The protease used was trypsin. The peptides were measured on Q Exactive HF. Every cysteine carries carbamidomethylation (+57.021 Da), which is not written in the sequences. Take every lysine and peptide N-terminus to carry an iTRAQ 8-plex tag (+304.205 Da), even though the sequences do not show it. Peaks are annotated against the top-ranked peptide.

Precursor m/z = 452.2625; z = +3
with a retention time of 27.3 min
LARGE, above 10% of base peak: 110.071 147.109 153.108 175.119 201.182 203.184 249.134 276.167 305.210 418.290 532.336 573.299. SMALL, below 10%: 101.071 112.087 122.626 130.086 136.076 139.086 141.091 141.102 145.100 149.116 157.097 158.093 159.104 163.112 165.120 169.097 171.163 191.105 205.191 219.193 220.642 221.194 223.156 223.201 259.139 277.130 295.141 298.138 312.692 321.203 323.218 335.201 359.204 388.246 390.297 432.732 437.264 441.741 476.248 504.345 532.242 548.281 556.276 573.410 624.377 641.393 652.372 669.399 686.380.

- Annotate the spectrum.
  y1 +R 175.119
y2 +T 276.167
y4 +AE 476.248
y5 +P 573.299
y6 +L 686.380
b1 +I 418.290
b2 +N 532.336
b3 +H 669.399
b3(2+) 335.201
y1-17 158.093
y2-17 259.139
y5-17 556.276
b3-17 652.372
a1 390.297
a2 504.345
a3 641.393
int PA-28 141.102
int PA 169.097
int PAE 298.138
immonium H 110.071
immonium R-17 112.087
cleaved tag 305.210

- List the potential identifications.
  INHLPAETR - 0.99

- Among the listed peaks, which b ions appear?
  b1, b2 and b3.

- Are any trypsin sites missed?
  None present.